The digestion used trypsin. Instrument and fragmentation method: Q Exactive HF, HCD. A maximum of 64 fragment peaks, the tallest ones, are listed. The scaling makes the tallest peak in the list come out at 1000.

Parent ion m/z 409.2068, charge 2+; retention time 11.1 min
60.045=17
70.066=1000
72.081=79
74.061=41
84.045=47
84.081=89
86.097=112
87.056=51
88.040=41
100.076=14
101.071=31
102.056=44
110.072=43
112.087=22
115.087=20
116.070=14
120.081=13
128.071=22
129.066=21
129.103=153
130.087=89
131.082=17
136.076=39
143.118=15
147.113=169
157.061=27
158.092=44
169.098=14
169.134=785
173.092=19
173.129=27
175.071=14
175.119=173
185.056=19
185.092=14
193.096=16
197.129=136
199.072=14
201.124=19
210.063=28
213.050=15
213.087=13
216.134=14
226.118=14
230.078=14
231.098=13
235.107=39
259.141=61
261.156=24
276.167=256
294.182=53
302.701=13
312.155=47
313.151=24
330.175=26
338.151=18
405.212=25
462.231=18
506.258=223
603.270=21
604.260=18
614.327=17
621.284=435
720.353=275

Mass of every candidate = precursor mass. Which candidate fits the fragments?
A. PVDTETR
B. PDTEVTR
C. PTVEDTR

PVDTETR, option A.

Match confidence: 99%
Peak assignments:
mz,ion
70.066,imm P
72.081,imm V
74.061,imm T
84.045,imm E-H2O
88.040,imm D
102.056,imm E
112.087,imm R-NH3
158.092,y1-NH3
169.134,a2
175.119,y1
197.129,b2
213.087,int TE-H2O
231.098,int TE
259.141,y2-NH3
276.167,y2
312.155,b3
405.212,y3
506.258,y4
603.270,y5-H2O
604.260,y5-NH3
621.284,y5
720.353,y6